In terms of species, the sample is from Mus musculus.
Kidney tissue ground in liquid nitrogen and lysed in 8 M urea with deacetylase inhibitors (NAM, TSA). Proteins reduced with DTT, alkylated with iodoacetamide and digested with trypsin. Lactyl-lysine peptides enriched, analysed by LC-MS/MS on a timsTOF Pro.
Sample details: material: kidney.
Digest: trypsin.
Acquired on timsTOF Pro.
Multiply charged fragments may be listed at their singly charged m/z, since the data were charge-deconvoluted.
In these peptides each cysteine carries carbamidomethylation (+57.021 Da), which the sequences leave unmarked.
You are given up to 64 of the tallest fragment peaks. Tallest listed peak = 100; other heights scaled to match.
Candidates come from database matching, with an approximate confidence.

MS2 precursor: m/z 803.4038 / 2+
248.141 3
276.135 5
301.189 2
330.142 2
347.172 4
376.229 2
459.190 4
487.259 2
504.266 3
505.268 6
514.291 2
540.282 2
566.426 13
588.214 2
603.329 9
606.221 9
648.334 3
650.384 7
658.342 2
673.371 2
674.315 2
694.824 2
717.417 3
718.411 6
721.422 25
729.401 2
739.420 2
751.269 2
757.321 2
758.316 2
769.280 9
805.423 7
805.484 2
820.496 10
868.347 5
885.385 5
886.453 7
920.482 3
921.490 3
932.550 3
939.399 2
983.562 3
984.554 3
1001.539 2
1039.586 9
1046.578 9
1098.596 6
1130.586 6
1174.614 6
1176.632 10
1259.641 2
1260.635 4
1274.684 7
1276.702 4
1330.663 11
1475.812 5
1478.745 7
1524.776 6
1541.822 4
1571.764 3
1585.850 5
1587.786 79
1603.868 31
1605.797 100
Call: QFAEM[Oxidation]YVAK[hydroxyisobutyryl]FAAK
Certainty: more likely than not
Other contenders: QFAEM[Oxidation]YVAKFAAK[hydroxyisobutyryl], less likely
Source protein: Elongation factor 2 (Eef2, P58252)
Protein positions: 227-239
Marked peaks for the first candidate:
- 248.141: a2
- 276.135: b2
- 330.142: b3-NH3
- 347.172: b3
- 459.190: b4-NH3
- 606.221: b5-NH3
- 650.384: y5
- 694.824: b11++
- 721.422: y6
- 769.280: b6-NH3
- 820.496: y7
- 868.347: b7-NH3
- 885.385: b7
- 939.399: b8-NH3
- 983.562: y8
- 1130.586: y9
- 1259.641: y10
- 1330.663: y11
- 1605.797: p